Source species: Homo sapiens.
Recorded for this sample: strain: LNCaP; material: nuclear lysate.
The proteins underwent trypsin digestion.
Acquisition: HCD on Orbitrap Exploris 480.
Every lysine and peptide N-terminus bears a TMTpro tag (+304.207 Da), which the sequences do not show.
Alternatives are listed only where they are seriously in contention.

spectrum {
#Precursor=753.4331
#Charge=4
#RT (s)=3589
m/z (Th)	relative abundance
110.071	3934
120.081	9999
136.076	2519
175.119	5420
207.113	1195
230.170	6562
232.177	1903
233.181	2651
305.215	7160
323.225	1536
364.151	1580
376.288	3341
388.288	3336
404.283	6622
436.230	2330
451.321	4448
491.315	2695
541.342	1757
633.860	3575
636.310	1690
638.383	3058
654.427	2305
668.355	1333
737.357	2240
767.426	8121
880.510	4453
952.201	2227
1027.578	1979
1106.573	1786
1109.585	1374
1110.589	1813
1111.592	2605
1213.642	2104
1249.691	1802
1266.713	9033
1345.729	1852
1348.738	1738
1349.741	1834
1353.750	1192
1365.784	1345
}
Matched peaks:
m/z 120.081: imm F
m/z 175.119: y1
m/z 305.215: intact tag
m/z 364.151: int. SFE
m/z 376.288: a1
m/z 404.283: b1
m/z 436.230: y3
m/z 491.315: b2
m/z 633.860: y8^2
m/z 636.310: y5
m/z 638.383: b3
m/z 737.357: y6
m/z 767.426: b4
m/z 880.510: b5
m/z 1027.578: b6
m/z 1213.642: b8
m/z 1249.691: y8-17
m/z 1266.713: y8
m/z 1365.784: y9
Peptide: VSFELFADKVPKTAENFR, probability 0.99
Modified residues: only the fixed ones | Molecular formula: C121[13C]21H223N27[15N]6O37 | Calculated mass: 3009.7109 Da | Precursor error: -2.5 ppm | Share of listed intensity explained: 61% | Bond coverage: 13 of 17 | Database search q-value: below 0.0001 | Source protein: Peptidyl-prolyl cis-trans isomerase A (PPIA, P62937) | Residues: 20-37 | Measured neutral mass: 3009.703 Da